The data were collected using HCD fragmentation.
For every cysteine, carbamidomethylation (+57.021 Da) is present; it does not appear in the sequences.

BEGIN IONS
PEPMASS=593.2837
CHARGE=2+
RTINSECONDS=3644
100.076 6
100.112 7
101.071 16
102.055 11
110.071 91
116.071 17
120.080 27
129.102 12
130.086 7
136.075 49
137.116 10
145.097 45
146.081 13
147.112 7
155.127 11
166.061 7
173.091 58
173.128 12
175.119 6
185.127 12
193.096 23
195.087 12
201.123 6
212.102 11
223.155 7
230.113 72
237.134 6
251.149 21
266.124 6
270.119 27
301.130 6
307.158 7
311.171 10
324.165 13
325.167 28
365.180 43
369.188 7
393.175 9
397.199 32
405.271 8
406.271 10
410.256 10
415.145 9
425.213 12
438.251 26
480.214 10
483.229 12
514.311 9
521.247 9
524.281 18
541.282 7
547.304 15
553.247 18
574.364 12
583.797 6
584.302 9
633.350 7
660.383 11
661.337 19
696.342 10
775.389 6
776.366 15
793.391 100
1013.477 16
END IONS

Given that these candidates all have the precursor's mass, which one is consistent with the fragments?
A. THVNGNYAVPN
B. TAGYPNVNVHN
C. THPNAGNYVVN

B, which is TAGYPNVNVHN.

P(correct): 0.99
Labelled peaks:
immonium H	110.071
immonium Y	136.075
a(2)	145.097
b(2)	173.091
b(3)-H2O	212.102
b(3)	230.113
internal VH	237.134
y(2)	270.119
internal PNV	311.171
a(4)	365.180
y(3)	369.188
b(4)	393.175
y(7)++	397.199
internal PNVN	425.213
y(4)	483.229
internal PNVNV	524.281
internal PNVNVH	661.337
y(6)	696.342
y(7)-NH3	776.366
y(7)	793.391
y(9)	1013.477